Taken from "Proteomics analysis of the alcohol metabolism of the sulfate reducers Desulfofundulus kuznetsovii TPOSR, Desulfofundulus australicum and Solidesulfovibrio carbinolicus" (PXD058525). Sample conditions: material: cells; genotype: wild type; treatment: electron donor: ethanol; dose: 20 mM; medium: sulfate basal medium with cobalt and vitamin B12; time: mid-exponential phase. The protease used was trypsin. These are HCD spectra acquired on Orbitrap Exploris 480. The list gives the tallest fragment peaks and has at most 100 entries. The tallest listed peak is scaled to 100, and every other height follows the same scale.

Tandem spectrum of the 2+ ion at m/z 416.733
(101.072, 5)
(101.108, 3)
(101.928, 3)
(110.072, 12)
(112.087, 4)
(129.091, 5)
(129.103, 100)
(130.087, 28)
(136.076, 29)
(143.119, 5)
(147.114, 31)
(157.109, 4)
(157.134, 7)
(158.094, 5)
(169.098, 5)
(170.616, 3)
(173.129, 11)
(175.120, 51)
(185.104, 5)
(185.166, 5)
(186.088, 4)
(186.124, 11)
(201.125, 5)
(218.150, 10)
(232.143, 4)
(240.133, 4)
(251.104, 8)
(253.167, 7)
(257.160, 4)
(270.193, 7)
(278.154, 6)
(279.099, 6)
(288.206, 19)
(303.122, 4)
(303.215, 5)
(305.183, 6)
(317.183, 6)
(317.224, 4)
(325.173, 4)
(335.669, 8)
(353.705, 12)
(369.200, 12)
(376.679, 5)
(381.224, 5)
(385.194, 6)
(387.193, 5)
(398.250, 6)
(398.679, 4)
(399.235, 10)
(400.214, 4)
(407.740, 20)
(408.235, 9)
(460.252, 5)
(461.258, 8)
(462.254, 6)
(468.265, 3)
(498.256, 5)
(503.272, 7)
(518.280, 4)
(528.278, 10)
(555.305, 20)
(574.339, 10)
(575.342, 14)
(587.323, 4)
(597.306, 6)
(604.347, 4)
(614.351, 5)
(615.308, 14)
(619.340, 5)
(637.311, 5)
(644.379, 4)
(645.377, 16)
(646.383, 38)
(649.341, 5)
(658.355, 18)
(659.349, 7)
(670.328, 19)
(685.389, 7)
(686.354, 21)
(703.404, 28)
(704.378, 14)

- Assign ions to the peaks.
  101.108  imm K
112.087  imm R-NH3
129.103  y1-H2O
130.087  y1-NH3
147.114  y1
201.125  y2-NH3
218.150  y2
253.167  b2-NH3
270.193  b2
305.183  y3
381.224  b3-H2O
399.235  b3
528.278  b4
597.306  b5-H2O
615.308  b5
658.355  a6
686.354  b6

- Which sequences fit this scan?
  RLEESAK (95%)